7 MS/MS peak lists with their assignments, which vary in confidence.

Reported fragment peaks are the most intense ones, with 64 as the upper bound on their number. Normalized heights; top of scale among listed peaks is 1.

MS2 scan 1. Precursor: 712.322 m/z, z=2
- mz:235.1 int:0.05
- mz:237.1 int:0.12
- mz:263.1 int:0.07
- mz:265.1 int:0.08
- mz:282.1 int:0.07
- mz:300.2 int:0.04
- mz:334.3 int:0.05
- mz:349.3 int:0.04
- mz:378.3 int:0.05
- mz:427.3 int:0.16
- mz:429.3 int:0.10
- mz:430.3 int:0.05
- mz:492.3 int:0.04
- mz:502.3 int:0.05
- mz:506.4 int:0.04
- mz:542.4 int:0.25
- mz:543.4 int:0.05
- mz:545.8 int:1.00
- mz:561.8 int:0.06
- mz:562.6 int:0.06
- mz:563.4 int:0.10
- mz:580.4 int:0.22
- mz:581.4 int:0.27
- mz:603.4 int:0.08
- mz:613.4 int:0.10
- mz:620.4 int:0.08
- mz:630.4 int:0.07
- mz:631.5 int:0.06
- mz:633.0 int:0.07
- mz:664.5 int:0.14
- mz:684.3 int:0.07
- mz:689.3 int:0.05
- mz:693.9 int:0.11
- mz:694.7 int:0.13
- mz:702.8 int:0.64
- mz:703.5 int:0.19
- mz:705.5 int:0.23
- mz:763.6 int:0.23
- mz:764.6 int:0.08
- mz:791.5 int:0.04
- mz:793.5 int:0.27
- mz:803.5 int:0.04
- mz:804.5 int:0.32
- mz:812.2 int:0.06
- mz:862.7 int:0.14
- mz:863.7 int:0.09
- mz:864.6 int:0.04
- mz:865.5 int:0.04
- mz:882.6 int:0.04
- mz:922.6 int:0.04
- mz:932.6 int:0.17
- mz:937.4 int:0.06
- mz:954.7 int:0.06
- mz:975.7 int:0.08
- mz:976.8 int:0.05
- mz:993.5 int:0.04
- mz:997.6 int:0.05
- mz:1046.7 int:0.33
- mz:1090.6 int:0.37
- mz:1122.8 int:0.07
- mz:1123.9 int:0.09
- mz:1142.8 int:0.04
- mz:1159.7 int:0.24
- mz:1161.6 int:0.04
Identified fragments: 300.2 (y2+ +DR[Label:13C(6)15N(4)]), 502.3 (y4+ +SD), 630.4 (y5+ +Q), 793.5 (y6+ +Y), 993.5 (y8+ +SI), 1090.6 (y9+ +P), 545.8 (y9++), 1161.6 (y10+ +A), 581.4 (y10++), 263.1 (b2+ +DF), 334.3 (b3+ +A), 282.1 (y2-H2O+), 235.1 (a2+), 603.4 (a6+), 613.4 (b6-H2O+ or y5-NH3+)
Potential peptides:
1. DFAPSIYQSDDR[Label:13C(6)15N(4)], 99%
Mods: a heavy SILAC label on R12
Formula: C55[13C]6H88N12[15N]4O23
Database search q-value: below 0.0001

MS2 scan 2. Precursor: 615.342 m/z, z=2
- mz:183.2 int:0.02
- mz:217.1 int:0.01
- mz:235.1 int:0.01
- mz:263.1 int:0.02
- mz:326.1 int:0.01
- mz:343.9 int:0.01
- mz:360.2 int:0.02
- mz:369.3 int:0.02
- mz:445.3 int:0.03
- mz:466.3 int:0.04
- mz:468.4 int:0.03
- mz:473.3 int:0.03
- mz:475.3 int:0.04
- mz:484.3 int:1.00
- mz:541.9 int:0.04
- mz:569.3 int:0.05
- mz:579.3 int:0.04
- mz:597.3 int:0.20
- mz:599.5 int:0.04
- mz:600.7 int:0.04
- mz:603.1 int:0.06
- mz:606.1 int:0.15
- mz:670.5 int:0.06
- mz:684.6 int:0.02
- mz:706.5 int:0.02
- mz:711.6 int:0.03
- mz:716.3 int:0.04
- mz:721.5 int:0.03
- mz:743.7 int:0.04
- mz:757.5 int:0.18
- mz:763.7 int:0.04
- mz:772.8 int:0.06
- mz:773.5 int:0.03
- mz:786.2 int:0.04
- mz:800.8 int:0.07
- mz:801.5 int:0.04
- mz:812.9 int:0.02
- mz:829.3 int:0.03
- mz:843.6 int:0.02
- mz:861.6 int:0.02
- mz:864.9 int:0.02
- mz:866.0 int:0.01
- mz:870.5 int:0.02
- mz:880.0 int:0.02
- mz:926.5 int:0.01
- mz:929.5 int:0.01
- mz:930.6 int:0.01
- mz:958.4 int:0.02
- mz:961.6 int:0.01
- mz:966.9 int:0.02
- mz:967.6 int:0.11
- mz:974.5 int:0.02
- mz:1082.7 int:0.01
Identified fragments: 369.3 (y3+ +LAR[Label:13C(6)15N(4)]), 468.4 (y4+ +V), 569.3 (y5+ +T), 670.5 (y6+ +T), 757.5 (y7+ +S), 870.5 (y8+ +I), 967.6 (y9+ +P), 484.3 (y9++), 541.9 (y10++ +D), 263.1 (b2+ +FD), 360.2 (b3+ +P), 473.3 (b4+ +I), 861.6 (b8+), 974.5 (b9+ +L), 843.6 (b8-H2O+), 445.3 (a4+), 606.1 (p-H2O++)
Potential peptides:
1. FDPISTTVLAR[Label:13C(6)15N(4)], 99%
Mods: a heavy SILAC label on R11
Formula: C49[13C]6H90N10[15N]4O17
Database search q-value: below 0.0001

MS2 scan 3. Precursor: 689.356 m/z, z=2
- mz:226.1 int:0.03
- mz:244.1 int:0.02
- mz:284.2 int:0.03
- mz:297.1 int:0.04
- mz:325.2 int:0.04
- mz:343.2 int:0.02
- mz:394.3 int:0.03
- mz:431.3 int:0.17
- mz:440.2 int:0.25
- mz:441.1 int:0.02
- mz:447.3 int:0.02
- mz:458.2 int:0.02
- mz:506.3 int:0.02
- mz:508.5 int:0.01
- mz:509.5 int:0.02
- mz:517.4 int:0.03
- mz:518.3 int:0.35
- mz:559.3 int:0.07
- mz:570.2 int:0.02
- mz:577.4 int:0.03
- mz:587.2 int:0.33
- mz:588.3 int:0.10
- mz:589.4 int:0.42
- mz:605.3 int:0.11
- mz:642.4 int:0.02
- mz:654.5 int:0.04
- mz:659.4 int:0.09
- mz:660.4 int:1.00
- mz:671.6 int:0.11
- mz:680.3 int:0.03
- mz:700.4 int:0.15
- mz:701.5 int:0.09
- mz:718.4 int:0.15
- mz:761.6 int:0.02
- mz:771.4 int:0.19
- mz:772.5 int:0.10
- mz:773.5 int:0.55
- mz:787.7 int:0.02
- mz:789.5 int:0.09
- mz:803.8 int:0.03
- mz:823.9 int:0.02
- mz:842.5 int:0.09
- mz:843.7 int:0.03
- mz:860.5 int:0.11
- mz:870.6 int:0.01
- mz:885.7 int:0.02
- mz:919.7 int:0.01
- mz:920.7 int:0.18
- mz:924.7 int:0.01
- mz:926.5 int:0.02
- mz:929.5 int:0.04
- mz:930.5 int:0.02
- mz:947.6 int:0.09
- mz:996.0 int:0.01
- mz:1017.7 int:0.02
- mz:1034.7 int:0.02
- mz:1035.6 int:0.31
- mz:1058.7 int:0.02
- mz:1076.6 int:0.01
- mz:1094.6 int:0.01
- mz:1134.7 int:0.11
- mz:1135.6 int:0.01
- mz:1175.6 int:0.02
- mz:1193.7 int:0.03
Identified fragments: 284.2 (y2+ +VR[Label:13C(6)15N(4)]), 431.3 (y3+ +F), 518.3 (y4+ +S), 589.4 (y5+ +A), 660.4 (y6+ +A), 773.5 (y7+ +I), 920.7 (y8+ +F), 1035.6 (y9+ +D), 1134.7 (y10+ +V), 244.1 (b2+ +EN), 343.2 (b3+ +V), 605.3 (b5+ +DF), 718.4 (b6+ +I), 789.5 (b7+ +A), 860.5 (b8+ +A), 947.6 (b9+ +S), 1094.6 (b10+ +F), 1193.7 (b11+ +V), 642.4 (y6-H2O+), 226.1 (b2-H2O+), 325.2 (b3-H2O+), 440.2 (b4-H2O+), 587.2 (b5-H2O+), 700.4 (b6-H2O+), 771.4 (b7-H2O+), 842.5 (b8-H2O+), 929.5 (b9-H2O+), 1076.6 (b10-H2O+), 1175.6 (b11-H2O+), 577.4 (a5+), 843.7 (b8-H2O+ iso1), 1135.6 (y10+ iso1)
Potential peptides:
1. ENVDFIAASFVR[Label:13C(6)15N(4)], 99%
Mods: a heavy SILAC label on R12
Formula: C56[13C]6H94N12[15N]4O19
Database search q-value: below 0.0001

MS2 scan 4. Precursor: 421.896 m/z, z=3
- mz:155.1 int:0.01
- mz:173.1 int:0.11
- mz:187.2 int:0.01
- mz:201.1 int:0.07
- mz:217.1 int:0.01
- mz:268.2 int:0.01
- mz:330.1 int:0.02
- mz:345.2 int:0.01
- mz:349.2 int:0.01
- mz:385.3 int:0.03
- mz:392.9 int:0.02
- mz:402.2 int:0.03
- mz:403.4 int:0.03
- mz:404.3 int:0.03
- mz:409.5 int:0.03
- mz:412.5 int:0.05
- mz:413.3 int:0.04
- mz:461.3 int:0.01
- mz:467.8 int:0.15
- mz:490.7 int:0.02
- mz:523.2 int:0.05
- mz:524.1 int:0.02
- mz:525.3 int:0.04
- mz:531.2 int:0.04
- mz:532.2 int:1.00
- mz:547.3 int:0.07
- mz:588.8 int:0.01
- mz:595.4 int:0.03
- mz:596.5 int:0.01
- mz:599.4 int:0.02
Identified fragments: 402.2 (y6++), 532.2 (y8++ +EM), 201.1 (b2+ +SL), 173.1 (a2+)
Potential peptides:
1. SLEMNR[Label:13C(6)15N(4)]PLQR[Label:13C(6)15N(4)], 99%
Mods: a heavy SILAC label on R6 and a heavy SILAC label on R10
Formula: C39[13C]12H90N10[15N]8O16S
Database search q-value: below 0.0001

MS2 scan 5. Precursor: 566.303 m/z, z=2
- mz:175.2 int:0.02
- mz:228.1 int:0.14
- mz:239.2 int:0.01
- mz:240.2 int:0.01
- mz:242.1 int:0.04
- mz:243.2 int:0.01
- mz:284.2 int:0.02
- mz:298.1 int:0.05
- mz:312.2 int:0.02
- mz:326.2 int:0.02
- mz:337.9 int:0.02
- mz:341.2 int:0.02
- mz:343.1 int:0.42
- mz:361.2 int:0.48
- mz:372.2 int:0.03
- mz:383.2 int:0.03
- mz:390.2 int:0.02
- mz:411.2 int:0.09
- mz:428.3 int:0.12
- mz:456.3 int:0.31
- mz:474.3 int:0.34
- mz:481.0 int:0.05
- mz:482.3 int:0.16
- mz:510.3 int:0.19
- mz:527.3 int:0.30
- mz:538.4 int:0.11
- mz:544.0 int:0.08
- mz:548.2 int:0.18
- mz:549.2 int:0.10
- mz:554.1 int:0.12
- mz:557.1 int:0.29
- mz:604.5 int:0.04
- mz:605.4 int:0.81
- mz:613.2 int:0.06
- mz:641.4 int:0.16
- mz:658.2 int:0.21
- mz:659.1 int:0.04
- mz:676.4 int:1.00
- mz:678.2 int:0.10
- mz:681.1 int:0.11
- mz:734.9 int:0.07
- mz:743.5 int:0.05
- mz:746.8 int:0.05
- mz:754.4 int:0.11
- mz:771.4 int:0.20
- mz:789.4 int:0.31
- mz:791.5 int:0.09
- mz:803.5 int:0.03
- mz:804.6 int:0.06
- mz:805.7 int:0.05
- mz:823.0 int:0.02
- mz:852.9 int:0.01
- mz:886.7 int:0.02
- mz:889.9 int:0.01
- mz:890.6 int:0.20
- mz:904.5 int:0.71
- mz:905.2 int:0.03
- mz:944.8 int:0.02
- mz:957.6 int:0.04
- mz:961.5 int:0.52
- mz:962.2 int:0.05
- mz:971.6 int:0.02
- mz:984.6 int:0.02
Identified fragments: 175.2 (y1+ +R), 361.2 (y2+ +W), 474.3 (y3+ +I), 605.4 (y4+ +M), 676.4 (y5+ +A), 789.4 (y6+ +L), 904.5 (y7+ +D), 961.5 (y8+ +G), 228.1 (b2+ +[Carbamidomethyl]-LG), 343.1 (b3+ +D), 456.3 (b4+ +L), 527.3 (b5+ +A), 658.2 (b6+ +M), 771.4 (b7+ +I), 957.6 (b8+ +W), 326.2 (b3-NH3+), 743.5 (a7+), 557.1 (p-H2O++), 659.1 (b6+ iso1)
Potential peptides:
1. [Carbamidomethyl]-LGDLAMIWR, 85%
2. another sequence or form, 15%
Mods: carbamidomethylation on the N-terminus
Formula: C51H82N14O13S
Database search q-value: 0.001

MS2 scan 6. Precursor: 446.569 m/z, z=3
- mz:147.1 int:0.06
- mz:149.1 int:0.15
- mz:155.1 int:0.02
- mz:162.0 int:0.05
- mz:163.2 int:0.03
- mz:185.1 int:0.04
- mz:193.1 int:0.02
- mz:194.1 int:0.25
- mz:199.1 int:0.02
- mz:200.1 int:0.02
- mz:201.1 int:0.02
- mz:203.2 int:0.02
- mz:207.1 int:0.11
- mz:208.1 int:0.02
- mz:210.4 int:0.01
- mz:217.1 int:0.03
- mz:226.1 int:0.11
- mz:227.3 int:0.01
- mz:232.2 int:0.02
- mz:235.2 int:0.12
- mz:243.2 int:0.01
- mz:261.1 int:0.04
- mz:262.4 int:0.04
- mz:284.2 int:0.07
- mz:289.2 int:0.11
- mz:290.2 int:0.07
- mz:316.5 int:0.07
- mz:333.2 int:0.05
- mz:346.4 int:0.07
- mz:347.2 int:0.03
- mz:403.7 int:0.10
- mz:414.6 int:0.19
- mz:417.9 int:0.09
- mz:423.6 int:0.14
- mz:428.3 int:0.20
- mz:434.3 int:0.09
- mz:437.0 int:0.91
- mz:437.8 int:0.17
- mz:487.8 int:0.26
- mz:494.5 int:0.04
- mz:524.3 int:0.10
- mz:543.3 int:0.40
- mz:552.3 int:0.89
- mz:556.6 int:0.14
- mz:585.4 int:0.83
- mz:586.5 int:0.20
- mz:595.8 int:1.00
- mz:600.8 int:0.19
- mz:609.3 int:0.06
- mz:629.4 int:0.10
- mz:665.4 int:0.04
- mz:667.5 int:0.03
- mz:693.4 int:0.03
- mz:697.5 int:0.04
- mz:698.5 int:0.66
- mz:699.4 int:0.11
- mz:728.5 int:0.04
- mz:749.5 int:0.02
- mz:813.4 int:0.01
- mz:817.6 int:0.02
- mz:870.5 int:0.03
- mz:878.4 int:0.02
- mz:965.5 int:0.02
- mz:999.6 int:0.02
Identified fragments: 226.1 (y2+ +AK[Label:13C(6)15N(2)]), 667.5 (y6+), 487.8 (y9++ +GLH), 552.3 (y10++ +E), 595.8 (y11++ +S), 235.2 (b2+ +FS), 870.5 (b8+), 556.6 (b10++ +IE), 543.3 (y10-H2O++), 217.1 (b2-H2O+), 965.5 (b9-H2O+), 207.1 (a2+)
Potential peptides:
1. FSEGLHQAIEAK[Label:13C(6)15N(2)], 99%
Mods: a heavy SILAC label on K12
Formula: C53[13C]6H92N14[15N]2O19
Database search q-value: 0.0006

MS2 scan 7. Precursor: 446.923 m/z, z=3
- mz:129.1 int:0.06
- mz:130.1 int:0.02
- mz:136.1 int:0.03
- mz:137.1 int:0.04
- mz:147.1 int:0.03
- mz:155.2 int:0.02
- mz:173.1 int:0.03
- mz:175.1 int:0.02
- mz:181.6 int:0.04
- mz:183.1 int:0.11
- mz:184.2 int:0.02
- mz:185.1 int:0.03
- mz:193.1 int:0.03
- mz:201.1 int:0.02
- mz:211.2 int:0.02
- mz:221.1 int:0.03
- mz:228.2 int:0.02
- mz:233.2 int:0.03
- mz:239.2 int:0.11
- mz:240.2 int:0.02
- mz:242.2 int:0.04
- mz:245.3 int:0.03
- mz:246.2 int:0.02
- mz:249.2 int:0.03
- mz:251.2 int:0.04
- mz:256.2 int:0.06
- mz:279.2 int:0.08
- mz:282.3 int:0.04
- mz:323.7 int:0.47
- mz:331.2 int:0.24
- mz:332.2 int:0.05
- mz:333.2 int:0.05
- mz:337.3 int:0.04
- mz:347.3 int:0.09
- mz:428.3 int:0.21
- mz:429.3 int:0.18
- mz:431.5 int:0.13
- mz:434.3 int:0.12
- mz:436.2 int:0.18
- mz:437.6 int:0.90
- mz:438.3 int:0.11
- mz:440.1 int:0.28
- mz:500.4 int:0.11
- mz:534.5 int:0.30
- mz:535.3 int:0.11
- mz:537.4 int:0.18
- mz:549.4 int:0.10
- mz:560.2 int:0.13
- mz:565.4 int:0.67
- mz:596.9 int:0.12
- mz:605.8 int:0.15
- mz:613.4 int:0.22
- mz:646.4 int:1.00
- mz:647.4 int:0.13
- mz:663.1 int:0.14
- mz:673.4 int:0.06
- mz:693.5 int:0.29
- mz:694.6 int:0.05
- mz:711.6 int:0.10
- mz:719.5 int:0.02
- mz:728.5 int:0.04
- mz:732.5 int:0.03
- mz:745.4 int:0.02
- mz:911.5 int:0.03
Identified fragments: 147.1 (y1+ +K), 436.2 (y3+ +C[Carbamidomethyl]E), 549.4 (y4+ +I), 646.4 (y5+ +P), 323.7 (y5++), 437.6 (y7++ +VK), 282.3 (b2+ +[Delta:H(2)C(2)]-VR), 565.4 (b5+ +PSV), 693.5 (b6+ +K), 347.3 (b6++), 596.9 (b10++), 129.1 (y1-H2O+), 428.3 (y7-H2O++), 438.3 (a4+), 647.4 (y5+ iso1), 694.6 (b6+ iso1)
Potential peptides:
1. [Delta:H(2)C(2)]-VRPSVKPIC[Carbamidomethyl]EK, 60%
2. another sequence or form, 40%

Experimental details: Sample source (organism): Staphylococcus aureus subsp. aureus str. Newman. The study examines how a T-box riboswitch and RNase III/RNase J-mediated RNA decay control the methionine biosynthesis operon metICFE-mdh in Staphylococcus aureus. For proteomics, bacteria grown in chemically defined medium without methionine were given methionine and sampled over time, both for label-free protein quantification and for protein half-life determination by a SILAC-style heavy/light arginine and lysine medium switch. Proteins were digested with trypsin. The fragment scans are low resolution (about ±0.5 m/z).